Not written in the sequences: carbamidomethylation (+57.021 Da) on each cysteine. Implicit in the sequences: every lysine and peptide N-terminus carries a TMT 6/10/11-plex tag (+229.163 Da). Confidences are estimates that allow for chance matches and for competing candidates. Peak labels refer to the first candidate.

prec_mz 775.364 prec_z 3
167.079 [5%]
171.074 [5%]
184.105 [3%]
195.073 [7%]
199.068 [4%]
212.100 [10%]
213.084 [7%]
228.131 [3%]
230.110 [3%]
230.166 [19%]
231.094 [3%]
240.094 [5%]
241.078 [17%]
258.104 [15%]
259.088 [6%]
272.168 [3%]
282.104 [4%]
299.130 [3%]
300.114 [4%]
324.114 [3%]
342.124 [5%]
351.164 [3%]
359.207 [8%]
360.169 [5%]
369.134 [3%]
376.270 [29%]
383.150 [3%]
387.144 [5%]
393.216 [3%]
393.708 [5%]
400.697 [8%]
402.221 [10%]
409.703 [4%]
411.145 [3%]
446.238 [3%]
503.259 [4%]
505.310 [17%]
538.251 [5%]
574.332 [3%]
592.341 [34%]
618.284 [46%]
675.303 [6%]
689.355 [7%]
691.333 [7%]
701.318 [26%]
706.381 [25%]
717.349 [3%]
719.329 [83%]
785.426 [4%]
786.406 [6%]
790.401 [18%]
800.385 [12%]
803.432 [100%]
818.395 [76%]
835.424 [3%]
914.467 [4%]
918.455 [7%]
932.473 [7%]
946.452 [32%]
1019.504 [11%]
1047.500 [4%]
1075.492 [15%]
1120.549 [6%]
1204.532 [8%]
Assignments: [(376.270, "y1 +K"), (505.310, "y2 +E"), (592.341, "y3 +S"), (706.381, "y4 +N"), (803.432, "y5 +P"), (402.221, "y5++"), (932.473, "y6 +E"), (1019.504, "y7 +S"), (1120.549, "y8 +T"), (359.207, "b1 +E"), (446.238, "b2 +S"), (503.259, "b3 +G"), (618.284, "b4 +D"), (719.329, "b5 +T"), (818.395, "b6 +V"), (946.452, "b7 +Q"), (1075.492, "b8 +E"), (1204.532, "b9 +E"), (574.332, "y3-H2O"), (689.355, "y4-NH3"), (785.426, "y5-H2O"), (786.406, "y5-NH3"), (393.216, "y5-H2O++"), (393.708, "y5-NH3++"), (914.467, "y6-H2O"), (701.318, "b5-H2O"), (800.385, "b6-H2O"), (691.333, "a5"), (790.401, "a6"), (918.455, "a7"), (1047.500, "a8"), (184.105, "internal PN-CO"), (212.100, "internal PN"), (213.084, "internal ET-H2O"), (228.131, "internal VQ"), (230.110, "internal QE-CO"), (231.094, "internal ET"), (240.094, "internal QE-H2O"), (241.078, "internal EE-H2O"), (258.104, "internal QE"), (259.088, "internal EE"), (299.130, "internal PNS"), (369.134, "internal QEE-H2O"), (387.144, "internal QEE"), (230.166, "tag ion")]
Sequence: ESGDTVQEETSEPNSEK - almost certain, 99%
Mods: only the fixed ones
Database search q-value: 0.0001
Precursor neutral mass: 2323.070 Da
Residues the ladder does not order: none

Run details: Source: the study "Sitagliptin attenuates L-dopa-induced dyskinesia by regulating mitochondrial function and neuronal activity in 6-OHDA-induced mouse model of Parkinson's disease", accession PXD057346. The sample material stems from Mus musculus. The sample: run type: fraction series; material: striatum; mixed conditions: vehicle + L-dopa and sitagliptin + L-dopa; fraction: fraction 01. Protein cleavage by trypsin. Instrument: Orbitrap Exploris 240; fragmentation: HCD.